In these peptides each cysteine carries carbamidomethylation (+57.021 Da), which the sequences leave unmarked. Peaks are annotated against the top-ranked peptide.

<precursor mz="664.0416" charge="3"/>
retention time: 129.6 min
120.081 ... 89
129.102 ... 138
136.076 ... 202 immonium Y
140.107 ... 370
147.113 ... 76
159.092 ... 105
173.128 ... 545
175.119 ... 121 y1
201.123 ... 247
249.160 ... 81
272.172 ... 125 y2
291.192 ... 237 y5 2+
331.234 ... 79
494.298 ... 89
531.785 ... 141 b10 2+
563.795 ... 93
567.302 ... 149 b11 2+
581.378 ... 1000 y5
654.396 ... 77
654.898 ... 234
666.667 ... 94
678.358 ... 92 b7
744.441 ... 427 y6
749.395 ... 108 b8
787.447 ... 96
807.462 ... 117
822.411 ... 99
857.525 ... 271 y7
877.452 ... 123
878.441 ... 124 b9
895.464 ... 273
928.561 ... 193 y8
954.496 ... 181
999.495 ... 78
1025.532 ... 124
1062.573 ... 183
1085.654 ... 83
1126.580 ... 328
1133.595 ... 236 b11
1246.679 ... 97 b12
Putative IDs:
1. ELGHGALAEK(prop)ALYPVIPR [very likely]
Modifications: propionylation on K10; Formula: C92H148N24O25; Theoretical neutral mass: 1989.1047 Da; Precursor mass error: -0.9 ppm; Share of listed intensity explained: 47%; Bonds covered: 9 of 17; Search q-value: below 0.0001; Organism: Homo sapiens; Precursor neutral mass: 1989.103 Da; Order not shown by the fragments: E1-L7, P14-I16

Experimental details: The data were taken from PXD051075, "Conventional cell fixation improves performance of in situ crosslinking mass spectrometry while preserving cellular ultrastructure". Organisms in this study: Escherichia coli and Homo sapiens. Sample conditions: strain: A549; material: cells; treatment: no fixation; dose: 1 mM labeling reagent; time: 30 min labeling; medium: Ham's F-12K with 10% FBS. Cleaved with trypsin. Instrument: Orbitrap Eclipse, HCD.